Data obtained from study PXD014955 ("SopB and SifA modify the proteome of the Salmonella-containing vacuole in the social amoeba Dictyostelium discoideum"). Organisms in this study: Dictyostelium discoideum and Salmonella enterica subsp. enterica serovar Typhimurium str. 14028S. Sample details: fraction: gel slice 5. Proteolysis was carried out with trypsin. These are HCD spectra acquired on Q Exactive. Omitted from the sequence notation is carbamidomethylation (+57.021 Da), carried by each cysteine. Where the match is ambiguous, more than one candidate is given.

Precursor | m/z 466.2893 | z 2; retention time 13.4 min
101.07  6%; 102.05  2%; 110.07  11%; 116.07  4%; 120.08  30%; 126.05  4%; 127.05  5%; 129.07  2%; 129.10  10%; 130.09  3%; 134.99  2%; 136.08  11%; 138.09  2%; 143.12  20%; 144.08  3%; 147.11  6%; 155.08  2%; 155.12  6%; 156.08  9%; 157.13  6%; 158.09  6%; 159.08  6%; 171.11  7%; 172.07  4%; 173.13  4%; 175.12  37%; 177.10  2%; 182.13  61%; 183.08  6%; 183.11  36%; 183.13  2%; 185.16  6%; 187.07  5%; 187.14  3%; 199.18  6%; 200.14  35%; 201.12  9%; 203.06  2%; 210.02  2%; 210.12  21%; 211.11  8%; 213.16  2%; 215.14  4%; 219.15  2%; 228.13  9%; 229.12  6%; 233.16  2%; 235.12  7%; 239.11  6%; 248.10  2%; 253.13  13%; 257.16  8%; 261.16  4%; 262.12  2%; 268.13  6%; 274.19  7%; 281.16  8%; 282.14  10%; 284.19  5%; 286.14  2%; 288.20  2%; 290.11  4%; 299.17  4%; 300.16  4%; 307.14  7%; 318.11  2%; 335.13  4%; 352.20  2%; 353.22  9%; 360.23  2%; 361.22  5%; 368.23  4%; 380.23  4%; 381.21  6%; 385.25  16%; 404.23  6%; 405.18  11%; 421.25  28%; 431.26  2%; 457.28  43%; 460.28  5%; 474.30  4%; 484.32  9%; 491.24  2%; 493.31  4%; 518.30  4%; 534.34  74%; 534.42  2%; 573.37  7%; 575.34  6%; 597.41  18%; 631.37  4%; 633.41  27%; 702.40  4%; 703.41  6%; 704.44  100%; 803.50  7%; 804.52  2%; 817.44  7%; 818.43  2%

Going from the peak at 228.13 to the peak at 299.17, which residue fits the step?
The observed gap, 71.04, agrees with the residue mass of alanine (A), 71.04.

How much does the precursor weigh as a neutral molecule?
Mass (neutral) 930.564 Da, computed as (m/z − 1.00728) × 2.

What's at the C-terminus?
That is arginine (R).

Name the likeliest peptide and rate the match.
QVAVLFVR
Certainty: high

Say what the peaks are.
a1	101.07
F immonium	120.08
int(VA-CO)	143.12
y1-NH3	158.09
int(VA)	171.11
y1	175.12
int(VL-CO)	185.16
a2	200.14
b2-H2O	210.12
b2-NH3	211.11
int(VL)	213.16
b2	228.13
int(LF-CO)	233.16
y2-NH3	257.16
int(LF)	261.16
y2	274.19
b3-H2O	281.16
b3-NH3	282.14
int(AVL)	284.19
b3	299.17
int(VLF)	360.23
b4-H2O	380.23
b4-NH3	381.21
y3-NH3	404.23
y3	421.25
int(AVLF)	431.26
parent-H2O++	457.28
b5-H2O	493.31
y4	534.34
y5	633.41
y6	704.44
y7	803.50

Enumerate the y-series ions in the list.
y1, y2, y3, y4, y5, y6 and y7.

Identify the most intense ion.
m/z 704.44 is due to y6, that is, the last 6 residues (AVLFVR), charge 1+.